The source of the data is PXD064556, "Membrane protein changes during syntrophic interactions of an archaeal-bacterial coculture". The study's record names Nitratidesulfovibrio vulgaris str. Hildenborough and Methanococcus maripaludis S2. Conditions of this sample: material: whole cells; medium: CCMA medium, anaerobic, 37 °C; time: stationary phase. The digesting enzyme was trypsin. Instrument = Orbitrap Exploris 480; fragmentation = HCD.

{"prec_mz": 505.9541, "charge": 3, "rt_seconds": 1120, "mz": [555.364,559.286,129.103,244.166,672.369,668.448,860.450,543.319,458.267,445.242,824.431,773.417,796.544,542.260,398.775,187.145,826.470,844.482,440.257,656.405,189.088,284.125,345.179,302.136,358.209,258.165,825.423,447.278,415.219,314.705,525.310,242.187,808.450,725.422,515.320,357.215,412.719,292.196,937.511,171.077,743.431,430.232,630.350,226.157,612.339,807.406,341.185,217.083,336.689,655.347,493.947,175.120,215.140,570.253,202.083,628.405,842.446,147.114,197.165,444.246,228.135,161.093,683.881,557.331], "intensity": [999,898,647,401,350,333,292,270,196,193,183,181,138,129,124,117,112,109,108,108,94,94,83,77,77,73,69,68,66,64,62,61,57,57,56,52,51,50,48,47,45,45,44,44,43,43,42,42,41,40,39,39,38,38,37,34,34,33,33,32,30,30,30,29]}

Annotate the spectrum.
129.103  y1-H2O
147.114  y1
161.093  ST-CO internal
171.077  ST-H2O internal
187.145  TI-CO internal
189.088  ST internal
202.083  NS internal
215.140  TI internal
226.157  y2-H2O
228.135  IN internal
242.187  b2
244.166  y2
284.125  DSV-H2O internal
302.136  DSV internal
336.689  y6(2+)
341.185  y3-NH3
357.215  b3
358.209  y3
415.219  DSVL internal
430.232  KDSV internal
444.246  b4
445.242  y4
515.320  a5
525.310  b5-H2O
542.260  y5-NH3
543.319  b5
559.286  y5
628.405  a6
655.347  y6-NH3
656.405  b6
672.369  y6
725.422  b7-H2O
743.431  b7
773.417  y7
826.470  b8-H2O
842.446  y8-H2O
844.482  b8
860.450  y8

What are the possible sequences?
1. LKDSVLSTINSNPK (very high)
Looks chimeric with: SEKLPIGIR/2 at m/z 506.81, with y1 175.120, b2 217.083, b3 345.179, y5 555.364, y6 668.448, y7 796.544